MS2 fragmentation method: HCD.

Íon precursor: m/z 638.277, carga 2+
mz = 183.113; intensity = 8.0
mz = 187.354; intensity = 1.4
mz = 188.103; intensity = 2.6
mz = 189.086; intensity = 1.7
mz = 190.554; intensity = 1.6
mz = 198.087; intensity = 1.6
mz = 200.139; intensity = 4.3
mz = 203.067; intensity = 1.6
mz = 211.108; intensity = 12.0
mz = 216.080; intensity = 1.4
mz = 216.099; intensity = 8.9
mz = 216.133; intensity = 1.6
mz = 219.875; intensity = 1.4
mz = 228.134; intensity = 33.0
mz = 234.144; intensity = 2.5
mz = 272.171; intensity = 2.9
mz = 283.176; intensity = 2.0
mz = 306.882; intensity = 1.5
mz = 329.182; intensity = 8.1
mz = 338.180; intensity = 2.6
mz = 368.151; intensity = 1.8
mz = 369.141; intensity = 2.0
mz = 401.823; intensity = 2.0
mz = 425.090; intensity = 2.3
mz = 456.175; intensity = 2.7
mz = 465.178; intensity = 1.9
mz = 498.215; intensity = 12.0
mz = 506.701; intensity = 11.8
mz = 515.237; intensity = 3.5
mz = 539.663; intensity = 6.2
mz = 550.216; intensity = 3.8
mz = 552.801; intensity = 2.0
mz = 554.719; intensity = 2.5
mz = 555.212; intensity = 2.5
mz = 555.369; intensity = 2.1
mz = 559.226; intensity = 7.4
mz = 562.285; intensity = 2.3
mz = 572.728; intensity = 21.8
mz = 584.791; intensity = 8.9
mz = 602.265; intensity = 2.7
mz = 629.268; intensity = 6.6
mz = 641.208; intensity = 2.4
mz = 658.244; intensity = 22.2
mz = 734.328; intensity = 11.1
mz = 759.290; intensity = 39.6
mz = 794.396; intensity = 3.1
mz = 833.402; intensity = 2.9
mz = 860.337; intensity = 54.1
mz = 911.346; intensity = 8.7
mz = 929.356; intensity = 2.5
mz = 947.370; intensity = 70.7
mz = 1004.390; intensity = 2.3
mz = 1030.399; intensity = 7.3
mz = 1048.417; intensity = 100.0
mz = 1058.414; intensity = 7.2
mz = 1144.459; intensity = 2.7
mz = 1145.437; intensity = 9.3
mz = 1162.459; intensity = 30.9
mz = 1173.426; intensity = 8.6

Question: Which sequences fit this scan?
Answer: INTSTTC[Carbamidomethyl]C[Carbamidomethyl]YR (confidence 0.99)

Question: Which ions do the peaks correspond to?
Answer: 188.103 is internal NT-CO | 189.086 is internal TS | 198.087 is internal NT-H2O | 200.139 is a2 | 211.108 is b2-NH3 | 216.099 is internal NT | 228.134 is b2 | 329.182 is b3 | 338.180 is y2 | 465.178 is y7-H2O²⁺ | 498.215 is y3 | 572.728 is y9-H2O²⁺ | 629.268 is precursor-H2O²⁺ | 658.244 is y4 | 759.290 is y5 | 860.337 is y6 | 929.356 is y7-H2O | 947.370 is y7 | 1030.399 is y8-H2O | 1048.417 is y8 | 1144.459 is y9-H2O | 1145.437 is y9-NH3 | 1162.459 is y9

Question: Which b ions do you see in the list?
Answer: b2 and b3.